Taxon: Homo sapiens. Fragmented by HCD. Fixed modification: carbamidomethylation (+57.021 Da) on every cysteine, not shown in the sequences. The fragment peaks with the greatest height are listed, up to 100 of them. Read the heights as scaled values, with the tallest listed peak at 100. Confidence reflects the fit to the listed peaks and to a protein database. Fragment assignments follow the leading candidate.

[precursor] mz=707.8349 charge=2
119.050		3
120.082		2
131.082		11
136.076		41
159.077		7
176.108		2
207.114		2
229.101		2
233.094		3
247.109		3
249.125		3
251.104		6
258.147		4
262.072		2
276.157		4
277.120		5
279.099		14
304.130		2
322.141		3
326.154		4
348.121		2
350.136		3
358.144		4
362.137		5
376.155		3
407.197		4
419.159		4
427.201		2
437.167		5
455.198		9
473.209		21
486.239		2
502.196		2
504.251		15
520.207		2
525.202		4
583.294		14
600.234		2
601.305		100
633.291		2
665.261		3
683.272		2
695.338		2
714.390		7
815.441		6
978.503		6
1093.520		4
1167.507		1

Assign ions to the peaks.
131.082	a2
136.076	immonium Y
159.077	b2
229.101	int(PM)
251.104	int(YD-CO)
258.147	y2-H2O
276.157	y2
279.099	int(YD)
304.130	b3-H2O
322.141	b3
326.154	int(PPM)
350.136	int(AYD)
358.144	int(PME)
407.197	y3
419.159	b4-H2O
437.167	b4
455.198	int(PPME)
486.239	y4-H2O
504.251	y4
583.294	y5-H2O
600.234	b5
601.305	y5
683.272	b6-H2O
714.390	y6
815.441	y7
978.503	y8
1093.520	y9

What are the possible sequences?
1. SAYDYTIPPMEK (prob. 0.99)

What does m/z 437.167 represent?
The signal at m/z 437.167 is annotated b4: the first 4 residues (SAYD), charge 1+.

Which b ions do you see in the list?
b2, b3, b4 and b5.